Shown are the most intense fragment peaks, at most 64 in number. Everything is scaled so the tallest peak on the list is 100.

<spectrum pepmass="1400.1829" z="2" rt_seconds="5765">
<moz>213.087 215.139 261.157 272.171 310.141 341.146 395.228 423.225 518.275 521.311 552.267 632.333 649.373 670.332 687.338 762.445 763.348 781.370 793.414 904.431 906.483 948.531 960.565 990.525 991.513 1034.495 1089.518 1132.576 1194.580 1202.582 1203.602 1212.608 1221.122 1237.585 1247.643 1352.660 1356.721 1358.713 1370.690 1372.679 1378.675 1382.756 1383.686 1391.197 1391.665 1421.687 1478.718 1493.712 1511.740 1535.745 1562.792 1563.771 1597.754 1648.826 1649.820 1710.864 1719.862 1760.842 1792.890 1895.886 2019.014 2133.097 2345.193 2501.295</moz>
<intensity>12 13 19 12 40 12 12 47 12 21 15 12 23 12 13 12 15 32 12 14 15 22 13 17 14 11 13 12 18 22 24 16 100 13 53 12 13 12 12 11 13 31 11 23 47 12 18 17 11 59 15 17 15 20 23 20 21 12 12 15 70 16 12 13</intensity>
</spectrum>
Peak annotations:
* 213.087 = b2-H2O+
* 261.157 = y2+
* 310.141 = PPD internal
* 341.146 = b3-H2O+
* 423.225 = PPDL internal
* 521.311 = y4+
* 632.333 = y5-NH3+
* 649.373 = y5+
* 762.445 = y6+
* 763.348 = b7-H2O+
* 781.370 = b7+
* 948.531 = y7+
* 1132.576 = y9-H2O+
* 1212.608 = y22-NH3++
* 1221.122 = y22++
* 1247.643 = y10+
* 1378.675 = b14+
* 1391.197 = p-H2O++
* 1391.665 = p-NH3++
* 1421.687 = y11+
* 1478.718 = y12+
* 1535.745 = y13+
* 1648.826 = y14+
* 1649.820 = y14+ 13C
* 1719.862 = y15+
* 2019.014 = y18+
Suggested sequence: ETQPPDLPTTALGGC(pam)PSDWIQFLNK
ID confidence: 90%
Formula: C125H191N31O40S | Precursor mass error: -2.6 ppm | Explained intensity: 58% | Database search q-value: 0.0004 | From protein: C-type mannose receptor 2 (MRC2, Q9UBG0) | Protein's organism: Homo sapiens | Observed mass: 2798.351 Da

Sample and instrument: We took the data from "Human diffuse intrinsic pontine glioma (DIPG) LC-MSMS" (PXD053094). The sample is from Homo sapiens. Protein cleavage by trypsin. Instrument and fragmentation method: Q Exactive HF, HCD.